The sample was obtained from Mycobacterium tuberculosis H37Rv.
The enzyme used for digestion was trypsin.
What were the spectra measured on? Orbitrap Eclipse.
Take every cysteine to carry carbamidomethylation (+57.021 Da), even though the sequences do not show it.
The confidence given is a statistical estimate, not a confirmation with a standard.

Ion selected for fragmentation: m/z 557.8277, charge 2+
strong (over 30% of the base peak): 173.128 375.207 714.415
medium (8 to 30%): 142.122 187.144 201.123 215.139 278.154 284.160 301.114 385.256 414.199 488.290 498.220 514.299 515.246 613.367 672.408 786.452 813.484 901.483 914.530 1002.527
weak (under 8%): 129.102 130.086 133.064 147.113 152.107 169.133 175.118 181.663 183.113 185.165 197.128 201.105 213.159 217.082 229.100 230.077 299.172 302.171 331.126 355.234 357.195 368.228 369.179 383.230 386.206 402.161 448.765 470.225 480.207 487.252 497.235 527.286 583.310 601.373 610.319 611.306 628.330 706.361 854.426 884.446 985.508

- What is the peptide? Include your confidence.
  SLTVTVEPIR
P(correct): 99%
Competing matches: nothing close

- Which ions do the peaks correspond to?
  - a(2)+, 173.128
- y(1)+, 175.118
- b(2)-H2O+, 183.113
- b(2)+, 201.123
- b(3)-H2O+, 284.160
- b(3)+, 302.171
- y(3)-NH3+, 368.228
- b(4)-H2O+, 383.230
- y(3)+, 385.256
- y(8)-H2O++, 448.765
- y(4)+, 514.299
- y(5)+, 613.367
- y(6)+, 714.415
- y(7)+, 813.484
- y(8)+, 914.530
Likely co-fragmented peptide: ITDNALIPMK, 2+, precursor 558.31. Ions: y(1)+ 147.113, b(2)+ 215.139, y(2)+ 278.154, y(3)+ 375.207, y(4)+ 488.290, b(5)+ 515.246, y(5)+ 601.373, b(6)+ 628.330, y(6)+ 672.408, y(7)+ 786.452, y(8)+ 901.483, y(9)+ 1002.527